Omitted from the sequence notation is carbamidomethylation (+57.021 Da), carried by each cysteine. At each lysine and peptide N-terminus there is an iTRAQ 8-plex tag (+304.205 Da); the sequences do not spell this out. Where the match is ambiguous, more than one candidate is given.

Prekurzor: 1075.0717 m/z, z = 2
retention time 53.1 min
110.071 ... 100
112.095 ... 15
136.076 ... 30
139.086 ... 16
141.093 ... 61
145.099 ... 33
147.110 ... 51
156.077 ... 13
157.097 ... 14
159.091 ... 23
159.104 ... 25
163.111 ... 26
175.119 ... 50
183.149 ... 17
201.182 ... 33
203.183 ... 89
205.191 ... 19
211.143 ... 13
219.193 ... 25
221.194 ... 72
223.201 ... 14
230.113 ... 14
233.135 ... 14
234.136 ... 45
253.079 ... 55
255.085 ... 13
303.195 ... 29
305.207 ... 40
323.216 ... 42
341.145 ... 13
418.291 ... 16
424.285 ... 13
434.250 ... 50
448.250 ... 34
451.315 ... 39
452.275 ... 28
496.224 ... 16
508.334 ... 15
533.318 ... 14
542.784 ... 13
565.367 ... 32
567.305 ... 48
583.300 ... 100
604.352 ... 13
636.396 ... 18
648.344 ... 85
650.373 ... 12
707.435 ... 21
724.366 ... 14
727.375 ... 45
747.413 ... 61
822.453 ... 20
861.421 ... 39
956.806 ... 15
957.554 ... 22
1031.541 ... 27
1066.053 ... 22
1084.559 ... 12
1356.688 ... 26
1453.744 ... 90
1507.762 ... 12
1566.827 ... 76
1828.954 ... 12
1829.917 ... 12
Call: YDLPPGVLEHFETATR (prob. 90%)
Mods: only the fixed ones; Elemental formula: C91[13C]7H149N24[15N]O29; Matched intensity: 30%; Bonds covered: 7 of 15; Observed mass: 2148.129 Da; Residues whose order the peaks leave open: Y1-D2, P5-E9, F11-E12, T13-T15
Explained peaks:
m/z 175.119: y1
m/z 448.250: y4
m/z 724.366: y6
m/z 861.421: y7
m/z 1356.688: y12
m/z 1453.744: y13
m/z 727.375: y13²⁺
m/z 1566.827: y14
m/z 583.300: b2
m/z 1066.053: prec-H2O²⁺
m/z 110.071: Imm-H
m/z 136.076: Imm-Y

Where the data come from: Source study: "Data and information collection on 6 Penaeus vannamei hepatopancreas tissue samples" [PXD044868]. Sample: Penaeus vannamei. The sample: material: hepatopancreas; treatment: white spot syndrome virus infection; time: 12 h post infection. Enzymatic digestion was performed using trypsin. Instrument: Q Exactive HF.